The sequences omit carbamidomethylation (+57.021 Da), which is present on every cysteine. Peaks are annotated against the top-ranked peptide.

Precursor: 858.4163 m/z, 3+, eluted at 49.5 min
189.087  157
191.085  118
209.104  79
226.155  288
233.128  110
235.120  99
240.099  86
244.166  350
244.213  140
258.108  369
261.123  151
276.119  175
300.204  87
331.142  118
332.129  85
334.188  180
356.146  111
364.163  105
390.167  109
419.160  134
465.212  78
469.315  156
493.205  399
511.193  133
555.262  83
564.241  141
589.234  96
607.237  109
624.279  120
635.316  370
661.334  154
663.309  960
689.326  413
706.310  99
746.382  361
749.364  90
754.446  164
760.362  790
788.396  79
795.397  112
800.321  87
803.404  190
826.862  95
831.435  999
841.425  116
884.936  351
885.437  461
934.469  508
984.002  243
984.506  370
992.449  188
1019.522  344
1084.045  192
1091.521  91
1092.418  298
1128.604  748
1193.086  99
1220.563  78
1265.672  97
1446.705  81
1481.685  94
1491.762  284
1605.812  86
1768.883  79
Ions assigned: 244.166 y2; 469.315 y4; 754.446 y7; 1128.604 y10; 1265.672 y11; 1491.762 y13; 746.382 y13^2; 1605.812 y14; 803.404 y14^2; 1768.883 y15; 884.936 y15^2; 934.469 y16^2; 984.002 y17^2; 1019.522 y18^2; 1084.045 y19^2; 1193.086 y21^2; 189.087 b2; 276.119 b3; 607.237 b6; 706.310 b7; 226.155 y2-H2O; 258.108 b3-H2O; 589.234 b6-H2O; 332.129 int(MEA); 364.163 int(PEH); 419.160 int(SMEA); 624.279 int(PEHPY); 885.437 y15^2 13C; 984.506 y17^2 13C
Interpretation: TSSMEAVVYNPEHPYNPTSPKPK
Posterior probability: 99%
Competing matches: none found
Calculated mass: 2572.2268 Da
Precursor error: +0.1 ppm
Intensity explained: 48%
Backbone bonds with an ion: 14 of 22
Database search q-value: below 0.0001
Protein: 1,4-alpha-glucan branching enzyme (EHI_106090, C4M384)
Taxon: Entamoeba histolytica
Precursor neutral mass: 2572.227 Da

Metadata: In terms of species, the sample is from Entamoeba histolytica HM-1:IMSS. Sample details: strain: HM-1:IMSS; material: trophozoites; genotype: empty vector (pEhEx-HA mock); treatment: DSP crosslinking; medium: BIS medium; extract: anti-HA co-immunoprecipitation eluate. Cleaved with trypsin. MS instrument: Orbitrap Fusion Lumos.